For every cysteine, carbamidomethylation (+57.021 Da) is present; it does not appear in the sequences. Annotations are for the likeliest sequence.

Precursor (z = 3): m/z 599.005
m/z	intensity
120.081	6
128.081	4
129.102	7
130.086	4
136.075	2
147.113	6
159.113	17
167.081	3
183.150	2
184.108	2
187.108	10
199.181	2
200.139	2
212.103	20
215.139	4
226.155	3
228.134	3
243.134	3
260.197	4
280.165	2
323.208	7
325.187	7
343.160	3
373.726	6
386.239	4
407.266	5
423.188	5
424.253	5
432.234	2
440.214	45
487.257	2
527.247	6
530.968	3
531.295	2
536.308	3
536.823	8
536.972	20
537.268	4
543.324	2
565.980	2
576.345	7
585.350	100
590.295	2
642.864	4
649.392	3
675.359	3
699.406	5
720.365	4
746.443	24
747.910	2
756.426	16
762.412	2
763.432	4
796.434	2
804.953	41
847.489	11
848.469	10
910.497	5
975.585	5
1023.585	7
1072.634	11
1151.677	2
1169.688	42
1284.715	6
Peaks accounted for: 147.113 = y1 +K, 260.197 = y2 +L, 407.266 = y3 +F, 536.308 = y4 +E, 649.392 = y5 +L, 746.443 = y6 +P, 373.726 = y6²⁺, 847.489 = y7 +T, 424.253 = y7²⁺, 975.585 = y8 +K, 1072.634 = y9 +P, 536.823 = y9²⁺, 1169.688 = y10 +P, 585.350 = y10²⁺, 1284.715 = y11 +D, 642.864 = y11²⁺, 699.406 = y12²⁺ +I, 756.426 = y13²⁺ +N, 804.953 = y14²⁺ +P, 536.972 = y14³⁺, 848.469 = y15²⁺ +S, 565.980 = y15³⁺, 187.108 = b2 +VS, 129.102 = y1-H2O, 130.086 = y1-NH3, 1151.677 = y10-H2O, 576.345 = y10-H2O²⁺, 747.910 = y13-NH3²⁺, 796.434 = y14-NH3²⁺, 159.113 = a2, 184.108 = internal PN-CO, 200.139 = internal NI-CO, 212.103 = internal PN, 215.139 = internal LE-CO, 226.155 = internal PK, 228.134 = internal NI, 243.134 = internal LE, 323.208 = internal PPK, 325.187 = internal PNI, 343.160 = internal NID, 440.214 = internal PNID, 487.257 = internal PLEF, 537.268 = internal PNIDP, 120.081 = imm F
First choice: VSPNIDPPKTPLEFLK [99%]
Mods: none
Formula: C84H135N19O24
Theoretical neutral mass: 1793.9927 Da
Explained intensity: 89%
Bond coverage: 15 of 15
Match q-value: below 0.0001
Measured neutral mass: 1793.993 Da
Stretches of unproven order: none

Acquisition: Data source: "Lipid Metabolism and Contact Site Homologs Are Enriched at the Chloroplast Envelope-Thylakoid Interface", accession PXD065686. The biological material was derived from Lathyrus oleraceus. Sample conditions: material: chloroplast membrane fraction; extract: sucrose gradient membrane fraction, in-gel tryptic digest. Proteolysis was carried out with trypsin. What were the spectra measured on? Orbitrap Eclipse.